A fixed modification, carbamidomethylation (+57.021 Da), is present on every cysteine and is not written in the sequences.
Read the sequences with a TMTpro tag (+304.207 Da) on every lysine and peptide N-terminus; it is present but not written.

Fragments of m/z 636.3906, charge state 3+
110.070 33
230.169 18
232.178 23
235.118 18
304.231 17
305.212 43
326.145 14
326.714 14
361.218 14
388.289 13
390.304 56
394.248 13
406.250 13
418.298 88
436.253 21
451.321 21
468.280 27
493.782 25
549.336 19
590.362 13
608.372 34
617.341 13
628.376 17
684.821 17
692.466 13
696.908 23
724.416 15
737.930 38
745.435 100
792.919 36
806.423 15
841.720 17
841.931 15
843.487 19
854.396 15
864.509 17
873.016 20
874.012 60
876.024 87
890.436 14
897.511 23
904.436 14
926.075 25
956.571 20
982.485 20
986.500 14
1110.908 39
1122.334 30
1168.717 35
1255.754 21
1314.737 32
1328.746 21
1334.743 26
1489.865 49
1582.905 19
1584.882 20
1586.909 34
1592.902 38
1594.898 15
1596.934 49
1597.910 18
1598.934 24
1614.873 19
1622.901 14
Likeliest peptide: LPHSVLLEIQK with a sodium ion in place of a proton (+21.982 Da); the site is not settled
Probability correct: 90%
Competing matches: none in contention
Observed mass: 1906.150 Da
What each peak is:
m/z 451.32: y1
m/z 692.47: y3
m/z 843.49: y4
m/z 956.57: y5
m/z 1168.72: y7
m/z 1255.75: y8
m/z 628.38: y8++
m/z 696.91: y9++
m/z 1489.87: y10
m/z 745.44: y10++
m/z 418.30: b1
m/z 326.71: b3++
m/z 361.22: b4-H2O++
m/z 390.30: a1
m/z 110.07: immonium H
m/z 305.21: tag ion

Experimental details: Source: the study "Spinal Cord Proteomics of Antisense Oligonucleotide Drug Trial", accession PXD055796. Sample: Homo sapiens. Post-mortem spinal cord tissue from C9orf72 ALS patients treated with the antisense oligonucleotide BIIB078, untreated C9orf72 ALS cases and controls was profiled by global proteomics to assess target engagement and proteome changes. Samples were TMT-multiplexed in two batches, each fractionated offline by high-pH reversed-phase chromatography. Recorded for this sample: run type: fraction series; material: spinal cord tissue; extract: high-pH reversed-phase peptide fraction; fraction: 25. Enzyme used for proteolysis: trypsin. For these measurements the instrument was Orbitrap Astral and fragmentation was done by HCD.